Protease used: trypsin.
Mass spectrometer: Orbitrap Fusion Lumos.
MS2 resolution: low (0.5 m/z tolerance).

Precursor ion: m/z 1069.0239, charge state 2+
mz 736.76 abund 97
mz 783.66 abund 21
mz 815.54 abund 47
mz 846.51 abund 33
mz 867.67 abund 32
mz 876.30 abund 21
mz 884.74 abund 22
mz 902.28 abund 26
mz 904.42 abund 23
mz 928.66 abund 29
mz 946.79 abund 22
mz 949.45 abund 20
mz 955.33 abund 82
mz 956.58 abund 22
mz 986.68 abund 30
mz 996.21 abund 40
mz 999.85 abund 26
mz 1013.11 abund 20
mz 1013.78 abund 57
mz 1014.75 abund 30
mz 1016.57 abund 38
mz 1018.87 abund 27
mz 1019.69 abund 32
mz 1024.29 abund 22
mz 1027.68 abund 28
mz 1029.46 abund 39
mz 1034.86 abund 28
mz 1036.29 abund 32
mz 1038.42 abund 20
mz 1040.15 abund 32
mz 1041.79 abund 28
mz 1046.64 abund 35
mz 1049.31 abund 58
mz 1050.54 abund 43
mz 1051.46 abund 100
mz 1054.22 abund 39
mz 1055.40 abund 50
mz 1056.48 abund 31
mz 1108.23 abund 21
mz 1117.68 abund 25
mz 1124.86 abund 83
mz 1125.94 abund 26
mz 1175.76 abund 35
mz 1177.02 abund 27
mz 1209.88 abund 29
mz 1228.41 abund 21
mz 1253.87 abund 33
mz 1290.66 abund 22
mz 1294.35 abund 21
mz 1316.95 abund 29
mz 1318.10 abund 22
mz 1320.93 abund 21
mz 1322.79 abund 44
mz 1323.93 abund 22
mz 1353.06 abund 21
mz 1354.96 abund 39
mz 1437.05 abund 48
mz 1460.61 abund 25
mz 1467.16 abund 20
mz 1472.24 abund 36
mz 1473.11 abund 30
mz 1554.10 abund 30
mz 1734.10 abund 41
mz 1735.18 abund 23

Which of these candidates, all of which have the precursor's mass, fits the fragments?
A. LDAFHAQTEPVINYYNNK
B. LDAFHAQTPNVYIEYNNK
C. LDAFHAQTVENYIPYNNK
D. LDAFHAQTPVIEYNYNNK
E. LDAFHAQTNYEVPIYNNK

A, i.e. LDAFHAQTEPVINYYNNK.

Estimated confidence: 99%
Peak identities:
ion	m/z
b7+	783.66
y6+	815.54
b8-NH3+	867.67
b8+	884.74
y7+	928.66
y16++	955.33
b9+	1013.78
b9+ isotope	1014.75
y8+	1027.68
y9+	1124.86
y9+ isotope	1125.94
b11+	1209.88
y10+	1253.87
b12+	1322.79
b12+ isotope	1323.93
y11+	1354.96
b13+	1437.05
y13+	1554.10